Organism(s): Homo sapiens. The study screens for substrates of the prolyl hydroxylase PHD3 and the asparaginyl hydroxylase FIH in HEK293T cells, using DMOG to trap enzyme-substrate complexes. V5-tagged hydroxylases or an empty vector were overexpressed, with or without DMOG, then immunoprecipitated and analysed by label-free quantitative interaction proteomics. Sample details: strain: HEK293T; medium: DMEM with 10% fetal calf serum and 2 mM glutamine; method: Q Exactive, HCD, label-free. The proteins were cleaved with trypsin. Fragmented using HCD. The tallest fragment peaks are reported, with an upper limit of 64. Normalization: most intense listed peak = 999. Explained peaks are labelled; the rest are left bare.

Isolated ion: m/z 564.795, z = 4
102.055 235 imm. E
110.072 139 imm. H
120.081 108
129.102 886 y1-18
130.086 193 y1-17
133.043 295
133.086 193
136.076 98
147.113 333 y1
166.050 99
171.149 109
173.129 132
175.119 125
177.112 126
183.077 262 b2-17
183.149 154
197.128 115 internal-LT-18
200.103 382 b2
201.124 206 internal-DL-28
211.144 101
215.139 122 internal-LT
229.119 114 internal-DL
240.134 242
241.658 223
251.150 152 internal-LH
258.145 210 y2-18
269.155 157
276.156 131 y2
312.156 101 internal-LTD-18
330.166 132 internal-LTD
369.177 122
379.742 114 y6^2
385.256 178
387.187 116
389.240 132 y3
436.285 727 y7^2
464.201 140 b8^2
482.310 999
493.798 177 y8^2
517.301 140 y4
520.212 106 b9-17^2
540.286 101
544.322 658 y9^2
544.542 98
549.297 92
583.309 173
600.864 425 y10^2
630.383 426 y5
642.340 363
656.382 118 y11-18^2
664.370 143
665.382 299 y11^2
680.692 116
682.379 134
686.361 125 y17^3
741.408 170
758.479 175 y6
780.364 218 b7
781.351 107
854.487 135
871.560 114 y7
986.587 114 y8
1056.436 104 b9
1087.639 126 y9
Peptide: AQLHDTNM(ox)ELTDLKLQLEK
Probability: 99%
Modifications: oxidation on M8 | Molecular formula: C96H162N26O34S | Matched intensity: 61% | Cleavages seen: 13 of 18 | Species: Homo sapiens | Measured neutral mass: 2255.151 Da | Order not shown by the fragments: A1-Q2, L3-N7